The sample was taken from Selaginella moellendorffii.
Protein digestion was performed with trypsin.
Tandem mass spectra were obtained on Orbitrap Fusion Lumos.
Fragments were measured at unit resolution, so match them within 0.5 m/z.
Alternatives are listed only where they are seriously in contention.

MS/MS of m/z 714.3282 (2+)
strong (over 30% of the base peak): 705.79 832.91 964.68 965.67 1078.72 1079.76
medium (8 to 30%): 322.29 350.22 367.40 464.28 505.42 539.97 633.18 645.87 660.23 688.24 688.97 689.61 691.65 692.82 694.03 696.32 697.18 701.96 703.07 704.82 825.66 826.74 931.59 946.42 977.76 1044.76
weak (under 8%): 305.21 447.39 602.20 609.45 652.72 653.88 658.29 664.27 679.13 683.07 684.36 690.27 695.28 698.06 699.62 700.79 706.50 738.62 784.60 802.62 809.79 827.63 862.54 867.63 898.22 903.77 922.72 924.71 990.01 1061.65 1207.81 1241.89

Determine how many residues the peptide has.
It contains 11 residues.

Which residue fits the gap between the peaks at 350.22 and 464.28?
Delta = 114.06; match: asparagine (N) (residue mass 114.04).

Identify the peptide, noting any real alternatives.
WYNPEEEIYGK (almost certain, 99%)

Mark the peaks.
y8 = 964.68 | y9 = 1078.72 | parent-H2O++ = 705.79 | y8 13C = 965.67 | y9 13C = 1079.76 | y9++ = 539.97 | b3 = 464.28 | b2 = 350.22 | a2 = 322.29 | b7-NH3 = 931.59 | y3 = 367.40 | b5 = 690.27 | y5 = 609.45 | y10 = 1241.89 | y7 = 867.63 | y6 = 738.62 | b3-NH3 = 447.39

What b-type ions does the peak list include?
b2, b3 and b5.

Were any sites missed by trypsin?
Zero.

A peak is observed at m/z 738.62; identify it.
m/z 738.62: y6, the last 6 residues (EEIYGK), charge 1+.

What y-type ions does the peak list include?
y3, y5, y6, y7, y8, y9 and y10.